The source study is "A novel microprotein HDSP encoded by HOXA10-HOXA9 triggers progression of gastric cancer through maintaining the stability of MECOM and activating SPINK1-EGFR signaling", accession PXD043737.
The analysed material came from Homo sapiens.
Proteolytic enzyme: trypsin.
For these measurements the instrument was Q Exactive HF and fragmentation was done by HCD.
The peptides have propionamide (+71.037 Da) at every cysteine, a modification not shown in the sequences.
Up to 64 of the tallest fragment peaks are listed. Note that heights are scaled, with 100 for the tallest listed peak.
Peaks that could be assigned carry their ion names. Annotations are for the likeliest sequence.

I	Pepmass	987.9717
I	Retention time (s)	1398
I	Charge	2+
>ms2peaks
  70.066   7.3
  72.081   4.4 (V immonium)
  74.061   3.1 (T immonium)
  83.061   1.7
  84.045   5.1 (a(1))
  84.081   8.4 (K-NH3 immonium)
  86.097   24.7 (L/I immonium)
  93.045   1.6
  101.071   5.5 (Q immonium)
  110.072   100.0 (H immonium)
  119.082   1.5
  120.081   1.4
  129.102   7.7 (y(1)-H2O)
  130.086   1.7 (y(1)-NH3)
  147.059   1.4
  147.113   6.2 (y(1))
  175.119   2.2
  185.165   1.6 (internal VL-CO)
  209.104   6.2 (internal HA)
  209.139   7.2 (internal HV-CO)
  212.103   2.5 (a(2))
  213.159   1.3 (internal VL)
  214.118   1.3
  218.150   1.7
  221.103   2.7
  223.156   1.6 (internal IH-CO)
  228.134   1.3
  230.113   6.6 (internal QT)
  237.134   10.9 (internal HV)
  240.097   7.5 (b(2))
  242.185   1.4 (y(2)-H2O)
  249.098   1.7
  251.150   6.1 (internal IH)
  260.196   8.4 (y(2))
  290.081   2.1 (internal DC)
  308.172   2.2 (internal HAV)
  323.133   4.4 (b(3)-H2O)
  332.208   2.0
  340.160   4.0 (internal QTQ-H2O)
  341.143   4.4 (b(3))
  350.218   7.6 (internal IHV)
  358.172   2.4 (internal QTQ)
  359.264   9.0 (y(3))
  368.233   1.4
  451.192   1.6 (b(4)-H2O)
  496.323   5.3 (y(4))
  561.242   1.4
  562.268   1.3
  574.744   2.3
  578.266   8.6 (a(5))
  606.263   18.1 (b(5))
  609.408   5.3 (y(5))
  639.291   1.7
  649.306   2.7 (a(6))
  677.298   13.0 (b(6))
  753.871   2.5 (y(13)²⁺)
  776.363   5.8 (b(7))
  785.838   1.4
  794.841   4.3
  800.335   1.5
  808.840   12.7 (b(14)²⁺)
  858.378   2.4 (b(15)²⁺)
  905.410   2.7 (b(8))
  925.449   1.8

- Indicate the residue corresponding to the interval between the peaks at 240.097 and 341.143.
  Taking the difference yields 101.046, in agreement with threonine (T), residue mass 101.048.

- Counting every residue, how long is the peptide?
  It contains 17 residues.

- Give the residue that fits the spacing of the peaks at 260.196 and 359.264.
  It works out to 99.068, which fits valine (V) (residue mass 99.068).

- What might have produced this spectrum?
    [Gln->pyro-Glu]-QQTQHAVEGDCDIHVLK (very high, 99%)

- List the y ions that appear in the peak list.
  y1, y2, y3, y4, y5 and y13.